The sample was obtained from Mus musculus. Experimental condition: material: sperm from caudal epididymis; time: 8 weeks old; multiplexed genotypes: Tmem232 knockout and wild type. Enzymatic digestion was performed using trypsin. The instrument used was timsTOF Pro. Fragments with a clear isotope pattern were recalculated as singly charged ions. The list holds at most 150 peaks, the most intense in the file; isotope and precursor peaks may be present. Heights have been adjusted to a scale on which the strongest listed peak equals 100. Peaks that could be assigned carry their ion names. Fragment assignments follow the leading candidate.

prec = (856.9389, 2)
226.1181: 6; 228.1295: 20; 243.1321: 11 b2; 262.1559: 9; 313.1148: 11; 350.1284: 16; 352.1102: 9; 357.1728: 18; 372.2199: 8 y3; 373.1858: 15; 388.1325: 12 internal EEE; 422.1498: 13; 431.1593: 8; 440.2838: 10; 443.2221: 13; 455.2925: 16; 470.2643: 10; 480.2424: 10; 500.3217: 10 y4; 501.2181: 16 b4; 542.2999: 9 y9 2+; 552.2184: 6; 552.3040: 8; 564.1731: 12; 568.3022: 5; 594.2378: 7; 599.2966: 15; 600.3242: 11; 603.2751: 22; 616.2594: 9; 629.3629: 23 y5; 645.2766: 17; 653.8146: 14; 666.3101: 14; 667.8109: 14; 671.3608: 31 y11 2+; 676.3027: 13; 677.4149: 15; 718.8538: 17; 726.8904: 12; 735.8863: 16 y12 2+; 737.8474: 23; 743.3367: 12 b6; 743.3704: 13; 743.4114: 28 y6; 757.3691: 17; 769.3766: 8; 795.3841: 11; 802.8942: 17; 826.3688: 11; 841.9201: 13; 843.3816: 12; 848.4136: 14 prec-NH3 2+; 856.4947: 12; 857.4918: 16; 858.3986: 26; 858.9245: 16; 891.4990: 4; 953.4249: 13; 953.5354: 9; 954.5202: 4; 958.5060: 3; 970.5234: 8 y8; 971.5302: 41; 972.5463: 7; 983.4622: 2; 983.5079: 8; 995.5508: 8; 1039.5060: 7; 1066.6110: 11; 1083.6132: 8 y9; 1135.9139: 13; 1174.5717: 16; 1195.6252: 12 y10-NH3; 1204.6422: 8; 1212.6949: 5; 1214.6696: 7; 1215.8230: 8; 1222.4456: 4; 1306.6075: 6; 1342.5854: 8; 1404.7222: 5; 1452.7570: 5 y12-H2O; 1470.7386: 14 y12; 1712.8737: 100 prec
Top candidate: LEEEEINLNEKPQK (very high, 99%)
PTMs: none
Precursor error: +0.2 ppm
Bond coverage: 9 of 13